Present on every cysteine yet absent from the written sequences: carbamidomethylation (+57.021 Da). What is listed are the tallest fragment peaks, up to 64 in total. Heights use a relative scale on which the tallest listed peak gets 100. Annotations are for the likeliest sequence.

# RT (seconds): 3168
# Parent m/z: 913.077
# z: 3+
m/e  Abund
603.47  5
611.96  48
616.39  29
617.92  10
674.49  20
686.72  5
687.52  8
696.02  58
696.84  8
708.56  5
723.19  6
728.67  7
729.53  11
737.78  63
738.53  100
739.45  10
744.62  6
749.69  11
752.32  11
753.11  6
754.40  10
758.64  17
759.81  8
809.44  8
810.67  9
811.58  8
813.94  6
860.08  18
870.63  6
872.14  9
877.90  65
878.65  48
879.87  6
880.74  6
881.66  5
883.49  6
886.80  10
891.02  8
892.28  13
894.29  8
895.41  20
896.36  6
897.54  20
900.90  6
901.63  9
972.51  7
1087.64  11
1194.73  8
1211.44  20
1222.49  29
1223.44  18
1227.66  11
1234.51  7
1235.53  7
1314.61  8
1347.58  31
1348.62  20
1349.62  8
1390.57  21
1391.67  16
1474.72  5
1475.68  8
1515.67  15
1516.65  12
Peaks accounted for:
809.44	y8
1222.49	y12
611.96	y12²⁺
1390.57	y14 +PA
696.02	y14²⁺
752.32	y15²⁺ +L
883.49	y17²⁺ +DM[Oxidation]
1194.73	y22²⁺
972.51	b8
1234.51	b10 +DM[Oxidation]
617.92	b10²⁺
1347.58	b11 +L
674.49	b11²⁺
1515.67	b13 +PA
758.64	b13²⁺
1087.64	b20²⁺
1223.44	y12 iso1
1235.53	b10 iso1
1348.62	b11 iso1
1391.67	y14 iso1
1516.65	b13 iso1
Putative peptide: HIVSWGYEDM[Oxidation]LPAPDSNTGSSSENK (confidence 90%)
PTMs: oxidation on M10 | Chemical formula: C116H173N31O44S | Cleavages seen: 7 of 24 | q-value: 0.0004 | Measured neutral mass: 2736.209 Da

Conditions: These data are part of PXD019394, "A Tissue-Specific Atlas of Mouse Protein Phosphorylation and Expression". Sampled organism(s): Mus musculus. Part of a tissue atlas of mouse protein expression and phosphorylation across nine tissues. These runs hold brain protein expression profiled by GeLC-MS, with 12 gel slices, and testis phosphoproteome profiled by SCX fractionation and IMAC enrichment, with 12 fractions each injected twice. Conditions of this sample: run type: fraction series; material: brain; extract: whole proteome, in-gel tryptic digest; fraction: 1. Digest: trypsin. The measurements used LTQ Orbitrap as the mass spectrometer and CID for fragmentation. Expect fragment mass errors of up to 0.5 m/z.